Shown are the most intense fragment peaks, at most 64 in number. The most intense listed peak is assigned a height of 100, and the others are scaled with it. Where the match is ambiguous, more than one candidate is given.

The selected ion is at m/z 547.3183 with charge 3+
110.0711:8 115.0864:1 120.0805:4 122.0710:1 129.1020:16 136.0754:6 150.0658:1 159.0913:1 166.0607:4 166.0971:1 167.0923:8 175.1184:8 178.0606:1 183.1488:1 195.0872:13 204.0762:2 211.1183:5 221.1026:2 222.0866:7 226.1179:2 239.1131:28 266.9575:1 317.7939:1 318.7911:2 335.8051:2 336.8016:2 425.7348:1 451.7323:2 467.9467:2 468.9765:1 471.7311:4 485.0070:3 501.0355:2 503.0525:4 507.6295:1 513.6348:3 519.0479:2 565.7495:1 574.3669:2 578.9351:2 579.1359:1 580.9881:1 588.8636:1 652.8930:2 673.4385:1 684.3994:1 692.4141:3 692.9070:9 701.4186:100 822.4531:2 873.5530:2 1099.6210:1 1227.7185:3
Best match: THPQFRSIVSALKR
Probability correct: 99%
Mods: none
Chemical formula: C73H122N24O19
Explained intensity: 62%
Cleavages seen: 8 of 13
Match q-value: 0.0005
Neutral mass: 1638.933 Da
Stretches of unproven order: F5-R6, S7-I8, S10-K13
Peak assignments: 175.1184 is y1; 574.3669 is y5; 673.4385 is y6; 873.5530 is y8; 588.8636 is y10(2+); 652.8930 is y11(2+); 701.4186 is y12(2+); 467.9467 is y12(3+); 513.6348 is y13(3+); 239.1131 is b2; 692.4141 is y12-H2O(2+); 692.9070 is y12-NH3(2+); 221.1026 is b2-H2O; 211.1183 is a2; 226.1179 is PQ internal; 110.0711 is imm. H; 120.0805 is imm. F

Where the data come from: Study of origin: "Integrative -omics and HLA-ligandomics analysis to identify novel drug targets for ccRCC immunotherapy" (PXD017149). The sample is from Homo sapiens. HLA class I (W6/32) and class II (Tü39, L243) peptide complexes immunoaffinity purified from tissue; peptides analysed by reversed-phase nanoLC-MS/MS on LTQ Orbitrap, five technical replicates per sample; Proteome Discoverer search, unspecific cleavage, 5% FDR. Sample details: material: tumor tissue; clinical group: clear cell renal cell carcinoma; extract: HLA class II peptides (Tü39 and L243 immunoprecipitation). The samples were not digested with a protease. Acquisition details: instrument LTQ Orbitrap, fragmentation HCD.